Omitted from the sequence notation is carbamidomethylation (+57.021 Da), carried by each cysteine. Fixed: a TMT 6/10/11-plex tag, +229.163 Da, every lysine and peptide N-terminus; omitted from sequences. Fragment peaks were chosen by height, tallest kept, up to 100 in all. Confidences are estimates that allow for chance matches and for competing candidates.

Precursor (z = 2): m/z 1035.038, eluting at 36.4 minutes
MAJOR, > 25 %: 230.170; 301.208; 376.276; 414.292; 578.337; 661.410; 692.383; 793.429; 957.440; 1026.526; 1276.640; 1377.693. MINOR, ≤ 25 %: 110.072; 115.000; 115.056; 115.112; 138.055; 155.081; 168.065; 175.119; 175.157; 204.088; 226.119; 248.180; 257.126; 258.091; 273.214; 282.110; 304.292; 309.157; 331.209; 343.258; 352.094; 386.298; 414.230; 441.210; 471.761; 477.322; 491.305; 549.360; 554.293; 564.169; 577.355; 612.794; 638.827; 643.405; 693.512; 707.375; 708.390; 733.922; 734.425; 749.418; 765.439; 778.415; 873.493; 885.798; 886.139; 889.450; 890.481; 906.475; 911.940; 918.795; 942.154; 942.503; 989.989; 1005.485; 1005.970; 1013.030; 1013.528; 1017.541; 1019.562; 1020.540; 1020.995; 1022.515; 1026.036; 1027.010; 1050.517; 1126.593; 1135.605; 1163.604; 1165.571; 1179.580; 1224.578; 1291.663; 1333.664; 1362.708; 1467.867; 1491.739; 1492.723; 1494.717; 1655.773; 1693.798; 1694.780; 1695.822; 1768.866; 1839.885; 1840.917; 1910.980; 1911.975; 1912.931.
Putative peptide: AIYDTPCIQAESDK (confidence 99%)
Modifications: only the fixed ones; Formula: C84[13C]8H147N19[15N]2O30S; Calculated monoisotopic mass: 2068.0553 Da
Annotation: b4 at 692.383, y1 at 376.276, whole tag at 230.170, b2 at 414.292, b5 at 793.429, y9 at 1276.640, b1 at 301.208, y10 at 1377.693, y3 at 578.337, precursor-NH3^2 at 1026.526, b3 at 577.355, y6 at 906.475, y5 at 778.415, precursor-H2O^2 at 1026.036, y11 at 1492.723, y12 at 1655.773, y4 at 707.375, a1 at 273.214, a2 at 386.298, b8 at 1163.604, y7 at 1019.562, b11 at 1491.739, b13 at 1693.798, b7 at 1050.517, y2 at 491.305, b9 at 1291.663, a5 at 765.439, b10 at 1362.708, y13 at 1768.866, y8 at 1179.580, y6-NH3 at 889.450, y9^2 at 638.827, a3 at 549.360, a7 at 1022.515, a8 at 1135.605, PC internal at 258.091, b6 at 890.481

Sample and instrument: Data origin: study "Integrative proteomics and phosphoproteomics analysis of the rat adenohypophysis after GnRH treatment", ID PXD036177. The sample is from Rattus norvegicus. Sample conditions: material: adenohypophysis; multiplexed conditions: negative control and GnRH (gonadorelin) treated. Cleavage enzyme: trypsin. Data were collected with HCD fragmentation on Q Exactive HF.